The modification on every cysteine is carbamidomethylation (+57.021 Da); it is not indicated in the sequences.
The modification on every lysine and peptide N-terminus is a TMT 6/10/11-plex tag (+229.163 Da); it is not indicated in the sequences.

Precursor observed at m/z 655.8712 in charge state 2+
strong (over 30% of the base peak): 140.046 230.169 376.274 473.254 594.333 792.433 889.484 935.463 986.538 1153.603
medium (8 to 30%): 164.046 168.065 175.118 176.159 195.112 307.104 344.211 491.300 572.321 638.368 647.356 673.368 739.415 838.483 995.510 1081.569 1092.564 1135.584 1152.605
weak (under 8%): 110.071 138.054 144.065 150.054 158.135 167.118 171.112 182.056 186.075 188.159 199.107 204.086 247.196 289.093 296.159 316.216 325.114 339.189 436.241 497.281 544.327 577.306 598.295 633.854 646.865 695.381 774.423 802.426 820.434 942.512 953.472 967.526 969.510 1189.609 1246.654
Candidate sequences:
- NEVTFDK: 99%
Modified residues: only the fixed ones | Error: -0.4 ppm | Source protein: G protein-coupled receptor kinase (NEMVEDRAFT_v1g246204, A7SMJ7) | Protein positions: 51-57 | Observed mass: 1309.728 Da | Order not fixed by the main ion series: none
Assigned peaks: 230.17 = tag ion | 316.22 = a1 | 344.21 = b1 | 376.27 = y1 | 473.25 = b2 | 491.30 = y2 | 544.33 = a3 | 572.32 = b3 | 638.37 = y3 | 646.87 = p-H2O²⁺ | 647.36 = p-NH3²⁺ | 673.37 = b4 | 739.42 = y4 | 802.43 = b5-H2O | 820.43 = b5 | 838.48 = y5 | 935.46 = b6 | 967.53 = y6

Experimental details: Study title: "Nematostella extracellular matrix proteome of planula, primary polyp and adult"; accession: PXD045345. Sample origin: Nematostella vectensis. Experimental condition: material: decellularized mesoglea (extracellular matrix). Protease used: trypsin. The mass spectrometer used for acquisition was Q Exactive.